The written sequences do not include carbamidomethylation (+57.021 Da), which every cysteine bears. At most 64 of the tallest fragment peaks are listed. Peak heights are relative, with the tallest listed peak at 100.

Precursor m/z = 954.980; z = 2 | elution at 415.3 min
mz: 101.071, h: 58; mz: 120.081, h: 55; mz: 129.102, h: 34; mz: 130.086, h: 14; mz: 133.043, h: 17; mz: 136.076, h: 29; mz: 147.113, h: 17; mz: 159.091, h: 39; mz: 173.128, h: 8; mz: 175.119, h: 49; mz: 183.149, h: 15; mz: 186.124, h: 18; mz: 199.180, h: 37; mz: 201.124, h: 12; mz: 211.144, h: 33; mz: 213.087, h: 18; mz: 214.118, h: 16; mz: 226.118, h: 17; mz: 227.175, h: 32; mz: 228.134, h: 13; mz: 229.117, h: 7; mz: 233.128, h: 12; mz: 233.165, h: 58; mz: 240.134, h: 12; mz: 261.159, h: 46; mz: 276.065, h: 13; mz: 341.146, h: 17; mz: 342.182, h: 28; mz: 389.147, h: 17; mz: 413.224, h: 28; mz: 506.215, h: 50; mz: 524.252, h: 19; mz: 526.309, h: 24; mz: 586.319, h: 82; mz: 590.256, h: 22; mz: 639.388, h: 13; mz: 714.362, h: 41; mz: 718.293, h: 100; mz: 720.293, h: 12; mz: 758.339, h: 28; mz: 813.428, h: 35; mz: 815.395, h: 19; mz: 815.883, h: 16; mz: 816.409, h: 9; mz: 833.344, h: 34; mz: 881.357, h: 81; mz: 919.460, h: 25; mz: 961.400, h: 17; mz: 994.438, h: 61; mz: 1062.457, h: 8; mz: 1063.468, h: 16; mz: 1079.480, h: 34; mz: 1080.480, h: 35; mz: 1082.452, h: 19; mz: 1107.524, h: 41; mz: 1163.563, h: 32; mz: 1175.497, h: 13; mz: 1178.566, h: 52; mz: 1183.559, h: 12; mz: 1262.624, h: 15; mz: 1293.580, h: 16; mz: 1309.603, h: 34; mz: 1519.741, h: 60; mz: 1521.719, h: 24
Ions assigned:
| m/z | ion |
|---|---|
| 101.071 | imm(Q) |
| 120.081 | imm(F) |
| 133.043 | imm(C(cam)) |
| 136.076 | imm(Y) |
| 175.119 | y1 |
| 183.149 | PL-CO internal |
| 199.180 | LL-CO internal |
| 211.144 | PL internal |
| 213.087 | PD internal |
| 226.118 | QP internal |
| 227.175 | LL internal |
| 233.165 | a2 |
| 261.159 | b2 |
| 276.065 | DC internal |
| 342.182 | PLM internal |
| 413.224 | PLMA internal |
| 506.215 | y5 |
| 526.309 | PLMAL internal |
| 639.388 | PLMALL internal |
| 718.293 | y7 |
| 815.395 | y15-H2O²⁺ |
| 815.883 | y15-NH3²⁺ |
| 881.357 | y8 |
| 994.438 | y9 |
| 1107.524 | y10 |
| 1178.566 | y11 |
| 1309.603 | y12 |
| 1519.741 | y14 |
Putative IDs:
- FLQPLMALLYPDCGGGR as its M+1 isotope (prob. 0.90)
Chemical formula: C86H134N22O23S2 | Theoretical neutral mass: 1906.9434 Da | Share of listed intensity explained: 58% | Cleavages seen: 10 of 16 | Species: Homo sapiens

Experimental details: The biological source of the sample is Homo sapiens. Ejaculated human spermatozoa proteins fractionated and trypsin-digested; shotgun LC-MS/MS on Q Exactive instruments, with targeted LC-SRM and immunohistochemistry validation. Experimental condition: material: ejaculated spermatozoa. Digested with trypsin. Note that fragmentation was by HCD.